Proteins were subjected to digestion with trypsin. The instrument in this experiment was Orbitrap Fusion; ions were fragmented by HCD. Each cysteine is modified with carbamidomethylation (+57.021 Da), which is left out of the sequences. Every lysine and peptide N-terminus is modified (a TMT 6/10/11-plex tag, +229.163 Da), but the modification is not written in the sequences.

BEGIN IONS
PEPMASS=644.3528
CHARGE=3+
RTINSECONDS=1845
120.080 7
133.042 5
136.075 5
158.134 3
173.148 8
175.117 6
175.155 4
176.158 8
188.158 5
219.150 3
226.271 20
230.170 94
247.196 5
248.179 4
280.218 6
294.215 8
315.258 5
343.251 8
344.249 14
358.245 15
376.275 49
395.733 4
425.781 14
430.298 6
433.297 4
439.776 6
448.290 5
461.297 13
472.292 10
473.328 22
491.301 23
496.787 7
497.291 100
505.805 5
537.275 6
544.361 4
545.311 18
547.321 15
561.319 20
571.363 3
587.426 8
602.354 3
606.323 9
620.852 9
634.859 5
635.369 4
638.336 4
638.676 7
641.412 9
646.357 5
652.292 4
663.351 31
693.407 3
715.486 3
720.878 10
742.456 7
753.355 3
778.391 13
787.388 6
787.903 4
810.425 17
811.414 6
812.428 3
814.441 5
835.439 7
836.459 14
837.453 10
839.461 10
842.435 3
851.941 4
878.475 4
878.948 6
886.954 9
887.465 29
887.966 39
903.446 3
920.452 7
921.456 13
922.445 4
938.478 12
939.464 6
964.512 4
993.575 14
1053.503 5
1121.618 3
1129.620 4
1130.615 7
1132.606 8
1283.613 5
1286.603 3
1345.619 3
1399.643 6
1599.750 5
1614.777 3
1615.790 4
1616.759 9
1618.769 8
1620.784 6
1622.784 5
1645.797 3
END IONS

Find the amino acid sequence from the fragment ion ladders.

Taking the precursor at m/z 644.3528 with its charge of 3+, we get a neutral mass of 1930.037 Da.

y series, read from the C-terminus, starting from water plus a proton (19.018):
y1 376.275: +357.257 = K(+229.16)
y2 491.301: +115.026 = D
y3 606.323: +115.022 = D
y4 663.351: +57.028 = G
y5 810.425: +147.074 = F
y6 938.478: +128.053 = Q
y7 1053.503: +115.025 = D
From the last y ion to the whole peptide (MH+): 877.54 = residues left unassigned

In the b series, reading runs from the N-terminus and begins at a proton (1.007):
b1 587.426: +586.419 = K(+229.16) with the terminal +229.16
b2 715.486: +128.060 = Q
b4 993.575: +278.089 = perhaps D + Y, or F + M, or M + M(+15.99) (order unknown)
b5 1121.618: +128.043 = Q

Across the two ladders, b 715.486 to the complement of y 1053.503: 163.06 = Y

We match the spectrum to KQYDQFGDDK, calculated mass 1930.040 Da.

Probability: 99%
Fragment matches:
120.080: immonium F
136.075: immonium Y
230.170: cleaved tag
294.215: b_1++
358.245: b_2++
376.275: y_1
439.776: b_3++
491.301: y_2
497.291: b_4++
561.319: b_5++
587.426: b_1
606.323: y_3
634.859: b_6++
638.676: precursor-NH3+++
663.351: y_4
715.486: b_2
720.878: b_8++
778.391: b_9++
810.425: y_5
920.452: y_6-H2O
921.456: y_6-NH3
938.478: y_6
993.575: b_4
1053.503: y_7
1121.618: b_5